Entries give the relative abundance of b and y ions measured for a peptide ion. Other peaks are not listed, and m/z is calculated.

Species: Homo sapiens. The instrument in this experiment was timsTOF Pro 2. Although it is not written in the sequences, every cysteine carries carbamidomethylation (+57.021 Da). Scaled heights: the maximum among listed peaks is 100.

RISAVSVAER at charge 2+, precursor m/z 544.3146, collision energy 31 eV
mz=304.162 int=14 (y2+)
mz=357.224 int=15 (b3+)
mz=375.199 int=11 (y3+)
mz=428.262 int=85 (b4+)
mz=474.267 int=5 (y4+)
mz=527.330 int=57 (b5+)
mz=561.299 int=23 (y5+)
mz=614.362 int=95 (b6+)
mz=660.367 int=28 (y6+)
mz=713.430 int=100 (b7+)
mz=731.405 int=55 (y7+)
mz=784.468 int=38 (b8+)
mz=818.437 int=91 (y8+)
mz=913.510 int=66 (b9+)
mz=931.521 int=96 (y9+)

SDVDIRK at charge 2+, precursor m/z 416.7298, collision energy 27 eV
mz=203.066 int=15 (b2+)
mz=302.135 int=6 (b3+)
mz=303.214 int=9 (y2+)
mz=416.298 int=100 (y3+)
mz=417.162 int=3 (b4+)
mz=531.325 int=85 (y4+)
mz=630.393 int=33 (y5+)
mz=686.347 int=4 (b6+)
mz=745.420 int=20 (y6+)

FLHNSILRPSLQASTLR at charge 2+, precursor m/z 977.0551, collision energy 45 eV
mz=512.262 int=86 (b4+)
mz=825.462 int=45 (b7+)
mz=972.547 int=22 (y9+)
mz=981.563 int=100 (b8+)
mz=1165.648 int=65 (b10+)
mz=1555.891 int=20 (y14+)

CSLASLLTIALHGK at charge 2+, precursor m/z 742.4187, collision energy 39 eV
mz=248.070 int=32 (b2+)
mz=341.193 int=18 (y3+)
mz=361.154 int=100 (b3+)
mz=432.191 int=63 (b4+)
mz=454.277 int=32 (y4+)
mz=519.223 int=21 (b5+)
mz=525.314 int=78 (y5+)
mz=632.307 int=17 (b6+)
mz=638.398 int=80 (y6+)
mz=739.446 int=70 (y7+)
mz=745.391 int=30 (b7+)
mz=852.530 int=31 (y8+)
mz=965.614 int=30 (y9+)
mz=1030.560 int=20 (b10+)
mz=1052.646 int=37 (y10+)
mz=1123.683 int=16 (y11+)
mz=1236.767 int=40 (y12+)
mz=1323.799 int=16 (y13+)

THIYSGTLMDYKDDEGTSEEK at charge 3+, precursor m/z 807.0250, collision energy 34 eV
mz=239.114 int=48 (b2+)
mz=352.198 int=14 (b3+)
mz=492.230 int=66 (y4+)
mz=515.261 int=13 (b4+)
mz=602.293 int=13 (b5+)
mz=650.299 int=43 (y6+)
mz=650.781 int=40 (y11++)
mz=763.353 int=63 (b13++)
mz=773.814 int=49 (y13++)
mz=952.907 int=13 (y17++)
mz=1009.396 int=33 (y9+)
mz=1034.439 int=16 (y18++)
mz=1090.981 int=100 (y19++)
mz=1119.514 int=12 (b10+)
mz=1300.554 int=12 (y11+)
mz=1415.581 int=12 (y12+)

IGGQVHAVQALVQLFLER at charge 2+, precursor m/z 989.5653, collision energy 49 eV
mz=356.193 int=16 (b4+)
mz=417.246 int=17 (y3+)
mz=455.261 int=33 (b5+)
mz=564.314 int=34 (y4+)
mz=592.320 int=19 (b6+)
mz=663.357 int=33 (b7+)
mz=677.398 int=41 (y5+)
mz=762.426 int=91 (b8+)
mz=805.457 int=36 (y6+)
mz=890.484 int=100 (b9+)
mz=904.525 int=14 (y7+)
mz=961.521 int=47 (b10+)
mz=1017.609 int=34 (y8+)
mz=1074.605 int=87 (b11+)
mz=1088.646 int=61 (y9+)
mz=1216.705 int=70 (y10+)
mz=1315.773 int=63 (y11+)
mz=1386.810 int=53 (y12+)
mz=1414.817 int=16 (b14+)
mz=1523.869 int=64 (y13+)
mz=1622.938 int=76 (y14+)

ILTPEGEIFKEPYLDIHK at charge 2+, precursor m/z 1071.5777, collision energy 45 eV
mz=328.223 int=36 (b3+)
mz=397.256 int=32 (y3+)
mz=512.283 int=27 (y4+)
mz=554.318 int=100 (b5+)
mz=625.367 int=35 (y5+)
mz=740.383 int=58 (b7+)
mz=853.467 int=18 (b8+)
mz=885.483 int=13 (y7+)
mz=1014.525 int=31 (y8+)
mz=1142.620 int=54 (y9+)
mz=1257.672 int=47 (b11+)
mz=1289.689 int=17 (y10+)
mz=1531.816 int=47 (y12+)

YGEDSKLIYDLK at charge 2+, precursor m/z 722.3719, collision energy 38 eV
mz=221.092 int=21 (b2+)
mz=260.197 int=32 (y2+)
mz=350.135 int=11 (b3+)
mz=375.224 int=45 (y3+)
mz=465.162 int=77 (b4+)
mz=538.287 int=54 (y4+)
mz=552.194 int=48 (b5+)
mz=651.371 int=66 (y5+)
mz=680.289 int=10 (b6+)
mz=764.455 int=59 (y6+)
mz=793.373 int=59 (b7+)
mz=892.550 int=11 (y7+)
mz=906.457 int=100 (b8+)
mz=979.582 int=11 (y8+)
mz=1069.520 int=50 (b9+)
mz=1094.609 int=64 (y9+)
mz=1184.547 int=24 (b10+)
mz=1223.652 int=31 (y10+)
mz=1280.673 int=24 (y11+)

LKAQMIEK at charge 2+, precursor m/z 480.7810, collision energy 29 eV
mz=276.155 int=15 (y2+)
mz=313.223 int=4 (b3+)
mz=389.239 int=29 (y3+)
mz=520.280 int=14 (y4+)
mz=572.323 int=21 (b5+)
mz=648.339 int=5 (y5+)
mz=685.407 int=12 (b6+)
mz=719.376 int=100 (y6+)
mz=847.471 int=5 (y7+)

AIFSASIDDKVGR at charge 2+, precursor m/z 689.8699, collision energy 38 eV
mz=185.128 int=31 (b2+)
mz=232.140 int=47 (y2+)
mz=331.209 int=49 (y3+)
mz=332.197 int=28 (b3+)
mz=419.229 int=20 (b4+)
mz=459.304 int=61 (y4+)
mz=574.331 int=56 (y5+)
mz=577.298 int=42 (b6+)
mz=689.358 int=100 (y6+)
mz=690.382 int=25 (b7+)
mz=802.442 int=39 (y7+)
mz=889.474 int=61 (y8+)
mz=960.511 int=69 (y9+)
mz=1047.543 int=81 (y10+)
mz=1048.531 int=54 (b10+)
mz=1194.611 int=71 (y11+)
mz=1204.621 int=13 (b12+)